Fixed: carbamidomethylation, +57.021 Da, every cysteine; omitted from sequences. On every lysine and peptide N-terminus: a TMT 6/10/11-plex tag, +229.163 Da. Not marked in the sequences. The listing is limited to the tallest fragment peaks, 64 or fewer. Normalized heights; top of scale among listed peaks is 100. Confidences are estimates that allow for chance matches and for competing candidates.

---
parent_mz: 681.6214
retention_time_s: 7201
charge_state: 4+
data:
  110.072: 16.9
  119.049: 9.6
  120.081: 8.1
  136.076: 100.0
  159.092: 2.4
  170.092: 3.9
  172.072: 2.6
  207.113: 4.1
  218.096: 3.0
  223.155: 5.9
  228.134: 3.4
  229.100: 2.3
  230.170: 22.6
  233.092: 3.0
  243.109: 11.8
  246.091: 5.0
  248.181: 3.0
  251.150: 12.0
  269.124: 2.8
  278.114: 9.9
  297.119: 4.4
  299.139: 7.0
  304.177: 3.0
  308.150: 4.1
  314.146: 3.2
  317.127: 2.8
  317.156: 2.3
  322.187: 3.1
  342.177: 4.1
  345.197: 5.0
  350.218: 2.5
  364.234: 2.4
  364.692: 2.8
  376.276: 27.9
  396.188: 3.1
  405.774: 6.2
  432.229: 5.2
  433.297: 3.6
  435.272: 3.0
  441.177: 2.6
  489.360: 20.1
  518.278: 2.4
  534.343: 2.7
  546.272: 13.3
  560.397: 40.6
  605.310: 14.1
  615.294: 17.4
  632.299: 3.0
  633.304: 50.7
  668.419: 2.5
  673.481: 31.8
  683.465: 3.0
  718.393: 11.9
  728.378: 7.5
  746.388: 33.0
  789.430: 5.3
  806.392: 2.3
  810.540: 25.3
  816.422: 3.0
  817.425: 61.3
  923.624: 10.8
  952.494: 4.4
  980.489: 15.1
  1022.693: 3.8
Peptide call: DSNSLAYYNMANGAVIHLALK
Chance of being right: 99%
PTMs: only the fixed ones
Molecular formula: C116[13C]8H197N29[15N]2O35S
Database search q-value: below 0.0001
Protein's organism: Homo sapiens
Neutral mass: 2722.456 Da
Peak annotations:
  376.276 y(1)
  489.360 y(2)
  560.397 y(3)
  673.481 y(4)
  810.540 y(5)
  405.774 y(5)++
  923.624 y(6)
  1022.693 y(7)
  668.419 y(11)++
  345.197 b(1)
  432.229 b(2)
  546.272 b(3)
  633.304 b(4)
  746.388 b(5)
  817.425 b(6)
  980.489 b(7)
  615.294 b(4)-H2O
  728.378 b(5)-H2O
  518.278 a(3)
  605.310 a(4)
  718.393 a(5)
  789.430 a(6)
  952.494 a(7)
  172.072 internal NG
  218.096 internal NM-CO
  223.155 internal IH-CO
  228.134 internal GAV
  243.109 internal ANG
  246.091 internal NM
  251.150 internal IH
  278.114 internal YN
  314.146 internal ANGA
  317.127 internal NMA
  322.187 internal HLA
  342.177 internal NGAV
  350.218 internal VIH
  364.234 internal IHL
  435.272 internal IHLA
  441.177 internal YYN
  110.072 immonium H
  136.076 immonium Y
  230.170 whole tag

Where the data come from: The sample comes from Homo sapiens. Conditions of this sample: run type: fraction series; material: cells; fraction: 6. The protease used was trypsin. Acquisition: HCD on Q Exactive HF.